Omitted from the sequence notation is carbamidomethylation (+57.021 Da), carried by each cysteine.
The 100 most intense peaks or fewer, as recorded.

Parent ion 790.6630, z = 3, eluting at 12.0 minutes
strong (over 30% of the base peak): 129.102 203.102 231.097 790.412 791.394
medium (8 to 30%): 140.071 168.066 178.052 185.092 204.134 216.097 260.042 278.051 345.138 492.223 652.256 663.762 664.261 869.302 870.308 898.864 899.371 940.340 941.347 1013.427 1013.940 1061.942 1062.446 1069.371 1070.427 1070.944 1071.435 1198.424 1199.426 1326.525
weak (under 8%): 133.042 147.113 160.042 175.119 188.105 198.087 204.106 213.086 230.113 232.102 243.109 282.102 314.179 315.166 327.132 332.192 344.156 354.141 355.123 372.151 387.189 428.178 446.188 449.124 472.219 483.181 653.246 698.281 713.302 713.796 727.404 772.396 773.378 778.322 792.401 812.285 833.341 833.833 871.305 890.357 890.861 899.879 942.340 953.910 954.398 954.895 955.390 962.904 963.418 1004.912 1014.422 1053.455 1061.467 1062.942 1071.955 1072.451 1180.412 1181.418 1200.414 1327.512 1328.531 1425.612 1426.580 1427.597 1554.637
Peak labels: 147.11: y1, 204.13: y2, 332.19: y3, 492.22: y4, 652.26: y5, 812.29: y6, 869.30: y7, 940.34: y8, 1069.37: y9, 1198.42: y10, 1326.53: y11, 663.76: y11^2, 1425.61: y12, 713.30: y12^2, 1554.64: y13, 898.86: y15^2, 962.90: y16^2, 1013.43: y17^2, 1070.43: y18^2, 231.10: b2, 345.14: b3, 446.19: b4, 129.10: y1-18, 314.18: y3-18, 315.17: y3-17, 1180.41: y10-18, 833.34: y14-17^2, 890.36: y15-17^2, 953.91: y16-18^2, 954.40: y16-17^2, 1004.91: y17-17^2, 1061.94: y18-17^2, 213.09: b2-18, 327.13: b3-18, 428.18: b4-18, 203.10: a2, 188.11: internal NT-28, 198.09: internal NT-18, 216.10: internal NT, 230.11: internal TQ, 243.11: internal QN, 344.16: internal NTQ, 354.14: internal NQE-18, 372.15: internal NQE, 387.19: internal KEE, 449.12: internal CCQ, 133.04: imm(C(cam)), 204.11: a2 13C, 232.10: b2 13C, 664.26: y11^2 13C, 870.31: y7 13C, 871.31: y7 13C2, 890.86: y15-17^2 13C, 899.37: y15^2 13C, 899.88: y15^2 13C2, 941.35: y8 13C, 954.90: y16-17^2 13C, 955.39: y16-17^2 13C2, 1062.45: y18-17^2 13C, 1062.94: y18-17^2 13C2, 1181.42: y10-18 13C, 1199.43: y10 13C
Putative peptide: TENTQNQEVKEEAGCCCQGK, 0.99
PTMs: only the fixed ones
Theoretical neutral mass: 2368.9682 Da
Backbone bonds with an ion: 17 of 19
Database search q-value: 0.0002
Measured neutral mass: 2368.967 Da
Residues whose order the peaks leave open: T1-E2, N6-Q7

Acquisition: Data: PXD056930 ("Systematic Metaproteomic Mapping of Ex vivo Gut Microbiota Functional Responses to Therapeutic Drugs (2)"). Conditions of this sample: organism: human gut metagenome; material: feces (ex vivo cultured gut microbiota). Cleavage enzyme: trypsin. Instrument: Orbitrap Exploris 480; fragmentation: HCD.